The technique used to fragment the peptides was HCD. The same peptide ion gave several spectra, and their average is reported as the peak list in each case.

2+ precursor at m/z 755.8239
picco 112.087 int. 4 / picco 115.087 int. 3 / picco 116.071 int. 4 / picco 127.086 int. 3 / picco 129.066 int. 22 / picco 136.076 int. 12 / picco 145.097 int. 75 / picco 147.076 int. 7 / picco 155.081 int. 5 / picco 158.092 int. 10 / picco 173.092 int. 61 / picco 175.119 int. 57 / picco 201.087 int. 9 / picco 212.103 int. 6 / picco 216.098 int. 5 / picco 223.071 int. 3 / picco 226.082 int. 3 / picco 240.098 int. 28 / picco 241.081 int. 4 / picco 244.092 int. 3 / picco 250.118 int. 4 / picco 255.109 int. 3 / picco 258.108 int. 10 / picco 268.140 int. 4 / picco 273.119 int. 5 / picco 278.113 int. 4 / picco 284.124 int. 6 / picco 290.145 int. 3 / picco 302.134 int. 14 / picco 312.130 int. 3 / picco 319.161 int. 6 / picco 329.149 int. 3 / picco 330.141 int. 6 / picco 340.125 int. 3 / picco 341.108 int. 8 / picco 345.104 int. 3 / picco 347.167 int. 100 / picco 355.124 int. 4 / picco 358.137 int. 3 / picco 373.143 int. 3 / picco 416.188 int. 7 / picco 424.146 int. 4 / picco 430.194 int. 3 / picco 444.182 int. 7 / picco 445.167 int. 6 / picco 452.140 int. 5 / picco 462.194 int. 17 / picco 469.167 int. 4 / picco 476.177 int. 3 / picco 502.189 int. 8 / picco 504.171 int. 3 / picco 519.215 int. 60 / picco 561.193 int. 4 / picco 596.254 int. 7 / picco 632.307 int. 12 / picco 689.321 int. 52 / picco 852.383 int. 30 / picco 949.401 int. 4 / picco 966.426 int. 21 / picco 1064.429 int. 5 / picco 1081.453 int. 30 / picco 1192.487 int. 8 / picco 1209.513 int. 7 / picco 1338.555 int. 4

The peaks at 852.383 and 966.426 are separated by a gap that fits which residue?
The two peaks differ by 114.043; this matches asparagine (N), residue mass 114.043.

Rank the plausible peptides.
* TAEQN(deam)NYGIGN(deam)GDR: 0.98

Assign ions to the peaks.
R-NH3 immonium	112.087
Y immonium	136.076
a2	145.097
b2-H2O	155.081
y1-NH3	158.092
b2	173.092
y1	175.119
internal-AE	201.087
internal-QN(deam)-CO	216.098
internal-EQ-H2O	240.098
internal-QN(deam)	244.092
internal-NY-CO	250.118
internal-EQ	258.108
y2-NH3	273.119
internal-NY	278.113
b3-H2O	284.124
y2	290.145
b3	302.134
internal-AEQ	329.149
y3-NH3	330.141
internal-GN(deam)GD	345.104
y3	347.167
internal-QN(deam)N	358.137
b4	430.194
y4-H2O	444.182
y4-NH3	445.167
y4	462.194
y5-NH3	502.189
y5	519.215
y11-H2O++	596.254
y7	689.321
y8	852.383
y9-NH3	949.401
y9	966.426
y10-NH3	1064.429
y10	1081.453
y11-NH3	1192.487
y11	1209.513
y12	1338.555

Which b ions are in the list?
b2, b3 and b4.

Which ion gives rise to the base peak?
m/z: 347.167 | Ion: y3 | Description: the last 3 residues (GDR), charge 1+